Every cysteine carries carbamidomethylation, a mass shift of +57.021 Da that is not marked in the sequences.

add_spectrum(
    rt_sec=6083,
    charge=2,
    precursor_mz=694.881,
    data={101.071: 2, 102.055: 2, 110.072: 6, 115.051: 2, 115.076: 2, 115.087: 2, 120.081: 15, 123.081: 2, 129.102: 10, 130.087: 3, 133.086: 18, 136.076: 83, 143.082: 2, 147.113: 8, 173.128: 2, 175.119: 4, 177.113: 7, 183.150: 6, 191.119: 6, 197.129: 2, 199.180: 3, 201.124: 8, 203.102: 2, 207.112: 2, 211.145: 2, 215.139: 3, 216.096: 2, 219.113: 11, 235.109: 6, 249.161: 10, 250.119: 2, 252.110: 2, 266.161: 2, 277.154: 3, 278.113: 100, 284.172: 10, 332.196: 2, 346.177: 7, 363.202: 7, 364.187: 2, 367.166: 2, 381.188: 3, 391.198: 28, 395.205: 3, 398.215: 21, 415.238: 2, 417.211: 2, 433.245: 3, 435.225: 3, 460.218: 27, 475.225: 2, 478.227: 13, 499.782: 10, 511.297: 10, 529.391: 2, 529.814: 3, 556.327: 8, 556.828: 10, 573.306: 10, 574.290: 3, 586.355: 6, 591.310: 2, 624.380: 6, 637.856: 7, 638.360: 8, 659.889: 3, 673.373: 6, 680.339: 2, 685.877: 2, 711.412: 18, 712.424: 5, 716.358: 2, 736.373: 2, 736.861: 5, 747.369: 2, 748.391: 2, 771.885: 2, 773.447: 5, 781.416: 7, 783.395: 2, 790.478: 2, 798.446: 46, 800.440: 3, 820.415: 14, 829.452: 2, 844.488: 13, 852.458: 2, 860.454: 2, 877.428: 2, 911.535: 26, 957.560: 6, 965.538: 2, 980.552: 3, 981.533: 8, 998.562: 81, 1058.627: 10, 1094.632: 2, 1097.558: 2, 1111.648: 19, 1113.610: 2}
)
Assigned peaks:
147.113 y1 +K
284.172 y2 +H
398.215 y3 +N
511.297 y4 +I
624.380 y5 +L
711.412 y6 +S
798.446 y7 +S
911.535 y8 +L
998.562 y9 +S
499.782 y9^2
1111.648 y10 +I
556.327 y10^2
637.856 y11^2 +Y
115.051 b1 +(+43.01)-A
278.113 b2 +Y
391.198 b3 +I
478.227 b4 +S
591.310 b5 +L
129.102 y1-H2O
130.087 y1-NH3
266.161 y2-H2O
381.188 y3-NH3
781.416 y7-NH3
980.552 y9-H2O
981.533 y9-NH3
1094.632 y10-NH3
460.218 b4-H2O
573.306 b5-H2O
747.369 b7-H2O
860.454 b8-H2O
250.119 a2
363.202 a3
685.877 parent-H2O^2
173.128 internal IS-CO
201.124 internal IS
249.161 internal YI-CO
252.110 internal NH
277.154 internal YI
346.177 internal YIS-H2O
364.187 internal YIS
110.072 immonium H
136.076 immonium Y
556.828 y10^2 isotope
638.360 y11^2 isotope
Peptide: (+43.01)-AYISLSSLINHK (0.99)
Modifications: carbamylation on the N-terminus; Calculated monoisotopic mass: 1387.7460 Da; Intensity explained: 74%; Backbone bonds with an ion: 11 of 11; From protein: Zinc finger protein 62 homolog (ZFP62, Q8NB50); Species: Homo sapiens; Observed mass: 1387.747 Da; Order not fixed by the main ion series: none

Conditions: Species: Homo sapiens. The digesting enzyme was trypsin. The fragmentation method was HCD.